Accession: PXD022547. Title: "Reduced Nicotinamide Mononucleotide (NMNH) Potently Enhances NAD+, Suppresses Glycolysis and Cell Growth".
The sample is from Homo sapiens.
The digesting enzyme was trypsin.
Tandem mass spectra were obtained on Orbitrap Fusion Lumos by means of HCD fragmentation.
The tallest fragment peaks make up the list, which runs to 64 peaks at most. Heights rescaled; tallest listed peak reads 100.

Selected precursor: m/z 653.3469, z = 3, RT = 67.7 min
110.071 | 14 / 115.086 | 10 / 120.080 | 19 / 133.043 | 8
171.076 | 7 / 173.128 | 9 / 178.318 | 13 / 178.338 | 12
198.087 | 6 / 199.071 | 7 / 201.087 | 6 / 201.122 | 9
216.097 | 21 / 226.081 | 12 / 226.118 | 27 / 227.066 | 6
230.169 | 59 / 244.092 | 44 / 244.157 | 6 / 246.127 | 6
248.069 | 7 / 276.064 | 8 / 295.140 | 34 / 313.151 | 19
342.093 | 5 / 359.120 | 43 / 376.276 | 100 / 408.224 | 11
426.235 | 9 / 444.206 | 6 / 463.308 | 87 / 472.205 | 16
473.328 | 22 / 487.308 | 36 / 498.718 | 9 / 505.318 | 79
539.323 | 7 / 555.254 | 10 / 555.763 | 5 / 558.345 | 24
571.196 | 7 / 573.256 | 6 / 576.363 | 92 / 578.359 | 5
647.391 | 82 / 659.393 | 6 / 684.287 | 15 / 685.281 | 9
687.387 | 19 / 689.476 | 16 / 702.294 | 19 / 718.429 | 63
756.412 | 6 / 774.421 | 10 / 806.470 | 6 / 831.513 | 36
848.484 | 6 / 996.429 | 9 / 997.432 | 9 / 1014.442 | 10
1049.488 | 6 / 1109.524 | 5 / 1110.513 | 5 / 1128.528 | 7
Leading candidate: NEDITEPQSILAAAEK[TMT6plex]
Conf.: very high, 99%
PTMs: a TMT 6/10/11-plex tag on K16
Theoretical neutral mass: 1957.0207 Da
Mass error: -0.9 ppm
Share of listed intensity explained: 63%
Bonds covered: 11 of 15
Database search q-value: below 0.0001
Protein match: Glutathione S-transferase kappa 1 (GSTK1, Q9Y2Q3)
Peak assignments:
int SI-CO	173.128
int AE	201.087
int SI	201.122
a2	216.097
b2-H2O	226.081
int PQ	226.118
b2-NH3	227.066
intact tag	230.169
b2	244.092
y2-H2O++	244.157
int PQS-H2O	295.140
int PQS	313.151
b3-NH3	342.093
b3	359.120
y1	376.276
int PQSI	426.235
a4	444.206
b4	472.205
y2-H2O	487.308
y2	505.318
y3-H2O	558.345
b5	573.256
y4	647.391
b6-H2O	684.287
b6	702.294
y5	718.429
y6	831.513
b9-H2O	996.429
b9-H2O iso1	997.432
b9	1014.442